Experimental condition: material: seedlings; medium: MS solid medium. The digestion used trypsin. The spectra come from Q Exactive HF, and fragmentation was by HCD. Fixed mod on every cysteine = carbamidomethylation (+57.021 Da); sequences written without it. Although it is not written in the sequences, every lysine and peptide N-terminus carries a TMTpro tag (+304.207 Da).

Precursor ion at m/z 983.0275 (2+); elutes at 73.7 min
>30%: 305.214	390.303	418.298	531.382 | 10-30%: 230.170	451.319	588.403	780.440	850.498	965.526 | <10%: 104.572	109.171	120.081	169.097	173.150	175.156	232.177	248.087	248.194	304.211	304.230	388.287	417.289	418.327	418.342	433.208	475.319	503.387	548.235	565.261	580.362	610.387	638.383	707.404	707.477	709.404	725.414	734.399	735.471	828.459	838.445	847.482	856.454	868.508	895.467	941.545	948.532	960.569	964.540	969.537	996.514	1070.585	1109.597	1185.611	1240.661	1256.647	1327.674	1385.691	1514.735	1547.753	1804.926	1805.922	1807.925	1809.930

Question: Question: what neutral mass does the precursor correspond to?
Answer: 1964.040 Da, i.e. (m/z − 1.00728) × 2.

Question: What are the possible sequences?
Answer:
* IGYSMITDAEEK | firm

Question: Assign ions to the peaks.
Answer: 451.319 y1 | 580.362 y2 | 709.404 y3 | 780.440 y4 | 895.467 y5 | 996.514 y6 | 1109.597 y7 | 1327.674 y9 | 1547.753 y11 | 418.298 b1 | 475.319 b2 | 638.383 b3 | 725.414 b4 | 856.454 b5 | 969.537 b6 | 1070.585 b7 | 1185.611 b8 | 1256.647 b9 | 1385.691 b10 | 1514.735 b11 | 707.404 b4-H2O | 838.445 b5-H2O | 390.303 a1 | 610.387 a3 | 828.459 a5 | 941.545 a6 | 433.208 internal SMIT | 305.214 tag ion

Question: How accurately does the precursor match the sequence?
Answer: The deviation from the calculated m/z of 983.0284 is -0.9 ppm.

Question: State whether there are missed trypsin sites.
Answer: No site was missed.